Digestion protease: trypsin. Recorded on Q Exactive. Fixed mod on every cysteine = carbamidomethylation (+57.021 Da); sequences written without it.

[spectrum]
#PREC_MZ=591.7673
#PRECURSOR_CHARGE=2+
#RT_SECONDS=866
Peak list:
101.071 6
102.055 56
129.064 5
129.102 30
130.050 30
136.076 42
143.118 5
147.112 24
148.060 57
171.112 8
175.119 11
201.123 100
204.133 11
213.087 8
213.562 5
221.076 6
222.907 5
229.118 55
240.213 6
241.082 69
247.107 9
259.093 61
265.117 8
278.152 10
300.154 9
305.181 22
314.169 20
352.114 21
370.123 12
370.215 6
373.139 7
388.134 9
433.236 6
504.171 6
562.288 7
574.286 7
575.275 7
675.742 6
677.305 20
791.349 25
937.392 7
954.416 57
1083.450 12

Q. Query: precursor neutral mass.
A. Taking the proton mass 1.00728 off the m/z and then multiplying by 2 gives 1181.520 Da.

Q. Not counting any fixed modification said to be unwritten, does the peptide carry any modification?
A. No modifications to list.

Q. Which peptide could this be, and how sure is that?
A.
1. VEYNDEQTGK, probability 0.99

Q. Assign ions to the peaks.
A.
imm. Q	101.07
imm. E	102.06
y1-H2O	129.10
imm. Y	136.08
y1	147.11
a2	201.12
y2	204.13
b2	229.12
y3	305.18
y4	433.24
y5	562.29
y6	677.31
y7	791.35
y8-NH3	937.39
y8	954.42
y9	1083.45